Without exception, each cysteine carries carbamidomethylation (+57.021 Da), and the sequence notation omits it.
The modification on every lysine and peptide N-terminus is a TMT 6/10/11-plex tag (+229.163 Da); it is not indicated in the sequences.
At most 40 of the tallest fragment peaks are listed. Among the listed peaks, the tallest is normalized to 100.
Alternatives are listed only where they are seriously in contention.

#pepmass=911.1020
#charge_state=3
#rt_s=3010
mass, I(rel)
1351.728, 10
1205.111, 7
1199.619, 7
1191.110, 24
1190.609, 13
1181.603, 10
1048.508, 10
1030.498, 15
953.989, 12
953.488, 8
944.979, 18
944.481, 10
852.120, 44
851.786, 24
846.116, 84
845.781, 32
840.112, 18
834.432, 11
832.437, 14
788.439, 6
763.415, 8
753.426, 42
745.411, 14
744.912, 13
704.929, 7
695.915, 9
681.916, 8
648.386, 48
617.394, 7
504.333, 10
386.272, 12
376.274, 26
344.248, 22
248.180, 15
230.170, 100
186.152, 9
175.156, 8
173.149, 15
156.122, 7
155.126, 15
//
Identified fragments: y1 +K = 376.274, y2 +Q = 504.333, y4 +GS = 648.386, y5 +D = 763.415, b1 +R = 386.272, b7 2+ = 695.915, b8 2+ +D = 753.426, y6-H3PO4 = 832.437, b8-NH3 2+ = 744.912, tag ion = 230.170, b8-NH3 2+ isotope = 745.411
Candidate: RQINYKEDS(+79.97)ES(+79.97)DGSQK
Assignment confidence: 0.95
Lower-ranked matches: n/a
PTMs: phosphorylation on S9 and phosphorylation on S11
Calculated mass: 2730.2872 Da
Cleavages seen: 7 of 15
Source protein: Remodeling and spacing factor 1 (RSF1, Q96T23)
Residues: 1213-1228
Neutral mass: 2730.284 Da
Residues the ladder does not order: Q2-E7, S9-S11, G13-S14

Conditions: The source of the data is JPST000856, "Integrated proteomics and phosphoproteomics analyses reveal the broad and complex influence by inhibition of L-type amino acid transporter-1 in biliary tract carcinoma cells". The sample was sourced from Homo sapiens. Recorded for this sample: strain: HuCCT1; material: biliary tract cancer cells; extract: IMAC phosphopeptide enrichment. Enzymatic digestion was performed using trypsin. Data acquired on Q Exactive.